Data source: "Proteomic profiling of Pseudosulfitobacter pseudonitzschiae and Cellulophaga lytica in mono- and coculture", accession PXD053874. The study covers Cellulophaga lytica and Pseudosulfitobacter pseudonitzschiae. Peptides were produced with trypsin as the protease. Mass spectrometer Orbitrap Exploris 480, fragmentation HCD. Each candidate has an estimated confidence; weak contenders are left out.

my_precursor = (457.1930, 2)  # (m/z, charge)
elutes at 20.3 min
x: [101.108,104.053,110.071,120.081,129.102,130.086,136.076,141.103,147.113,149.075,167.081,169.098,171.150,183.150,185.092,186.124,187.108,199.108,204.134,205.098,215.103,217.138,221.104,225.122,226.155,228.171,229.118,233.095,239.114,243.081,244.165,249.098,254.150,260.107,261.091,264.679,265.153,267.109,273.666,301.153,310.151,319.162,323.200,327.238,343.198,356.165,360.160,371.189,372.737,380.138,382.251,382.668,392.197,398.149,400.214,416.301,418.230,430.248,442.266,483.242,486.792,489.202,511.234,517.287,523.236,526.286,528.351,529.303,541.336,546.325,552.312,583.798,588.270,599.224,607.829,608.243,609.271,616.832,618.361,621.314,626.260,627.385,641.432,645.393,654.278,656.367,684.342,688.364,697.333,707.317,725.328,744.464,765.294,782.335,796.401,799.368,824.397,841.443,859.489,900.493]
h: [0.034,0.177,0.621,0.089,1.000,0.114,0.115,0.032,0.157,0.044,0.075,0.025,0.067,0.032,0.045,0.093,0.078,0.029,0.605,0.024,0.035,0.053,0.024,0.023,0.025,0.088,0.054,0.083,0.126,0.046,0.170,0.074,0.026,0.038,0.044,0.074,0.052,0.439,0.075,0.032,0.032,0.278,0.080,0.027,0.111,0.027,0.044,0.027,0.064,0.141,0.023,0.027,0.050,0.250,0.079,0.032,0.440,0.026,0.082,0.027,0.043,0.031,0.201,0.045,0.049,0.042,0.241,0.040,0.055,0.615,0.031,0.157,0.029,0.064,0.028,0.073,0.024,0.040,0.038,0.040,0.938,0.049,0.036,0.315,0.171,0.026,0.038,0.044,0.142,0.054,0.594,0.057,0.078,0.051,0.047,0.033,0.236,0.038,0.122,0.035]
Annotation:
- 101.108: K immonium
- 104.053: M immonium
- 129.102: y(1)-H2O
- 130.086: y(1)-NH3
- 147.113: y(1)
- 243.081: b(2)-NH3
- 260.107: b(2)
- 392.197: y(4)
- 523.236: y(5)
- 654.278: y(6)
- 782.335: y(7)
Likeliest peptide: MQMMGGMK
Posterior probability: 70%
Could also be: MQMMGMGK, probability 10%
The order of two neighbouring residues is in doubt.